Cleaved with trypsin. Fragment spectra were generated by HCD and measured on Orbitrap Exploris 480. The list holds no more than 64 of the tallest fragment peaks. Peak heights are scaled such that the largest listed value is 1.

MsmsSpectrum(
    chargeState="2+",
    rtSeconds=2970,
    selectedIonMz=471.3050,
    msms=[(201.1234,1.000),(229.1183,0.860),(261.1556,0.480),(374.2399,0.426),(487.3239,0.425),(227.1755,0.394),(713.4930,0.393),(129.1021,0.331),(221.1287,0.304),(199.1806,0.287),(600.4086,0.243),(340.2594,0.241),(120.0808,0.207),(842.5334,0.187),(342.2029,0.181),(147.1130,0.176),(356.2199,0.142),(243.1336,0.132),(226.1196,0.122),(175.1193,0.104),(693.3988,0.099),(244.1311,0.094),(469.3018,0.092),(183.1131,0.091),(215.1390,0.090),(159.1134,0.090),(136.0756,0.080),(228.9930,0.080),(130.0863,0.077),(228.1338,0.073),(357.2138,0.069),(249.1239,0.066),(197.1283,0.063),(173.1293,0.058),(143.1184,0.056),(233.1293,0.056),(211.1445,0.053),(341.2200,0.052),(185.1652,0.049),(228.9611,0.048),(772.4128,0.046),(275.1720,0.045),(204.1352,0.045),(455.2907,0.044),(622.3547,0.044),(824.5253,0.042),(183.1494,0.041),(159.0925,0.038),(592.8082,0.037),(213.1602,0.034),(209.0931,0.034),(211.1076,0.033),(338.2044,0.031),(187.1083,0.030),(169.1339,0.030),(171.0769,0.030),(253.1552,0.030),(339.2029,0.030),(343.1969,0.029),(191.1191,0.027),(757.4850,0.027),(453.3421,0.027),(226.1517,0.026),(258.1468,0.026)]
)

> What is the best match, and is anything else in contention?
VELIILNK (fairly confident) / VELIIINK (doubtful)
The sequence fits with Ile and with Leu.

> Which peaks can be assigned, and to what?
129.10: y1-H2O, 130.09: y1-NH3, 147.11: y1, 199.18: internal LI-CO, 201.12: a2, 211.11: b2-H2O, 215.14: internal EL-CO, 227.18: internal LI, 228.13: internal LN, 229.12: b2, 243.13: internal EL, 244.13: y2-NH3, 261.16: y2, 340.26: internal LII, 341.22: internal ILN, 342.20: b3, 356.22: internal ELI, 357.21: y3-NH3, 374.24: y3, 453.34: internal LIIL, 455.29: b4, 469.30: internal ELII, 487.32: y4, 600.41: y5, 713.49: y6, 824.53: y7-H2O, 842.53: y7